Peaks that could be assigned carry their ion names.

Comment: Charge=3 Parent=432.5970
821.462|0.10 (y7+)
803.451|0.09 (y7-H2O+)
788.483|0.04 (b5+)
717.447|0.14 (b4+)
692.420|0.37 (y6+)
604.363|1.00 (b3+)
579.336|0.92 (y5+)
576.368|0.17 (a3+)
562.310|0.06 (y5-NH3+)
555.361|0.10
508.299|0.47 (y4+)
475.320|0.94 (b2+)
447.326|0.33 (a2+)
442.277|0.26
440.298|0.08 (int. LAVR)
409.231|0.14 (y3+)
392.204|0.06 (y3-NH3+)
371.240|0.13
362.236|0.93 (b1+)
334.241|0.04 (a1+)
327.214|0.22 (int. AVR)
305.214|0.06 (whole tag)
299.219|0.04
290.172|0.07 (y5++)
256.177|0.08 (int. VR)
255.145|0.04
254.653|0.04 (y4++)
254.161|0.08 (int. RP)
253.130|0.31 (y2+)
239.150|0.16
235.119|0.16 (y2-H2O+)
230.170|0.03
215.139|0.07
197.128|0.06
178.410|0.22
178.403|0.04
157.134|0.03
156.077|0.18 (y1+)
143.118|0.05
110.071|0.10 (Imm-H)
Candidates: {"[TMTpro]-GIELAVRPH": "very high"}
Calculated mass: 1294.7682 Da
Mass error: +0.7 ppm
Matched intensity: 85%
Backbone bonds with an ion: 8 of 8
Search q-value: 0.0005
Protein: Zinc phosphodiesterase ELAC protein 2 (ELAC2, Q9BQ52)
Protein's organism: Homo sapiens
Precursor neutral mass: 1294.769 Da
Order taken from the database: none

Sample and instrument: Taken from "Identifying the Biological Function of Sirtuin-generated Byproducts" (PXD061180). The sample comes from Homo sapiens. Conditions of this sample: strain: HCT116; material: cell lysate; extract: soluble fraction after 48-58 °C heat gradient; multiplexed treatments: water control, O-acetyl-ADP-ribose, ADP-ribose, nicotinamide, NAD, AMP (1 mM each). The proteins underwent trypsin digestion. Spectra were recorded on Orbitrap Fusion Lumos using HCD fragmentation.